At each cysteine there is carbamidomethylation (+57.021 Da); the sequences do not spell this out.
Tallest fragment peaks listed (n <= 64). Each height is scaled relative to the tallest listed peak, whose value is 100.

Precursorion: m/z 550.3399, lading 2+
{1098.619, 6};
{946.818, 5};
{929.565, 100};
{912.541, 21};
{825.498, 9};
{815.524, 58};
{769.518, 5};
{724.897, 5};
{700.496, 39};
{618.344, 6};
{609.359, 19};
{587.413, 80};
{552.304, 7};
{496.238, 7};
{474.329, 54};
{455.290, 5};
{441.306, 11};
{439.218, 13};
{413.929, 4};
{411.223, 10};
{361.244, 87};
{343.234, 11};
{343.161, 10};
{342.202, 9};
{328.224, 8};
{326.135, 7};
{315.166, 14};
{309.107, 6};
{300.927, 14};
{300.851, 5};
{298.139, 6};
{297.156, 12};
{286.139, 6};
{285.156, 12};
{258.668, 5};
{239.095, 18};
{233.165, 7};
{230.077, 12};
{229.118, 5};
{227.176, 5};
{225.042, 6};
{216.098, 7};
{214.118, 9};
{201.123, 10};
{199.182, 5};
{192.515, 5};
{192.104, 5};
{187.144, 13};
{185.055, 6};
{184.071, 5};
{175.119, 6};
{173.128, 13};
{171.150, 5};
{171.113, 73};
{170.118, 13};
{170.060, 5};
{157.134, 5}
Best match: AVNDLLIK(hib)K (confidence 0.80); or AVNDLLIKK(hib) (confidence 0.10)
Neutral mass: 1098.665 Da
Ion assignments under the best match: 361.244 (y2) | 474.329 (y3) | 587.413 (y4) | 700.496 (y5) | 815.524 (y6) | 929.565 (y7) | 171.113 (b2) | 285.156 (b3) | 343.234 (y2-H2O) | 912.541 (y7-NH3) | 496.238 (b5-NH3) | 199.182 (internal-LL-CO) | 201.123 (internal-DL-CO) | 214.118 (internal-VN) | 227.176 (internal-LL) | 229.118 (internal-DL) | 230.077 (internal-ND) | 328.224 (internal-IK(hib)) | 342.202 (internal-DLL) | 343.161 (internal-NDL) | 441.306 (internal-LIK(hib)) | 455.290 (internal-DLLI)

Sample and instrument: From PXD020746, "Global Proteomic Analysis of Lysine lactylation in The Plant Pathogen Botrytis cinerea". Recorded for this sample: organism: Botrytis cinerea; strain: B05.10; material: mycelium; genotype: wild type; medium: YEPD; extract: anti-lactyllysine enriched tryptic peptides. Proteolysis was carried out with trypsin. Which instrument and fragmentation? Q Exactive HF and HCD.